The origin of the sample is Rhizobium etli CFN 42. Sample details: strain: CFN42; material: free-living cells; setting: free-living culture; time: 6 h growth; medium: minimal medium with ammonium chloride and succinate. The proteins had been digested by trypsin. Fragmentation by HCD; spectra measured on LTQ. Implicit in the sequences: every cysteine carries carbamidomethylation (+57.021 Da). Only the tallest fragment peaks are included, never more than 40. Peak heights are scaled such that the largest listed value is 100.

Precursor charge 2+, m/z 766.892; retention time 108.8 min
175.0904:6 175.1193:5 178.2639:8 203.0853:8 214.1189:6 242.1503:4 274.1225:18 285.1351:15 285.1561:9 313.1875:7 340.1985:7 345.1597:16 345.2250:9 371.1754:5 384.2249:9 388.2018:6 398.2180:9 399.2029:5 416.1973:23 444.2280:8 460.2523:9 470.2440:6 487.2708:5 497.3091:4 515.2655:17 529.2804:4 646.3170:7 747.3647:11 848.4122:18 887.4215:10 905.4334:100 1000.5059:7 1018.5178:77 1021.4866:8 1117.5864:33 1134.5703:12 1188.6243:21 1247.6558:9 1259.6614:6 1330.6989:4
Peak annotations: [(175.1193, "y1"), (345.2250, "y3"), (460.2523, "y4"), (646.3170, "y6"), (747.3647, "y7"), (848.4122, "y8"), (905.4334, "y9"), (1018.5178, "y10"), (1117.5864, "y11"), (1188.6243, "y12"), (1259.6614, "y13"), (1330.6989, "y14"), (203.0853, "b2"), (274.1225, "b3"), (345.1597, "b4"), (416.1973, "b5"), (515.2655, "b6"), (887.4215, "y9-H2O"), (1000.5059, "y10-H2O"), (175.0904, "a2"), (388.2018, "a5"), (487.2708, "a6"), (214.1189, "internal AAA"), (242.1503, "internal AAV"), (313.1875, "internal AAAV")]
Match: AMAAAVLGTTADDVAR (0.99)
Formula: C63H109N19O23S
Taxon: Rhizobium etli
Measured neutral mass: 1531.769 Da
Another precursor seems to contribute: FHIITFEGAFHGR [z=2] - b2 285.1351, b3 398.2180, y9 1021.4866, y10 1134.5703, y11 1247.6558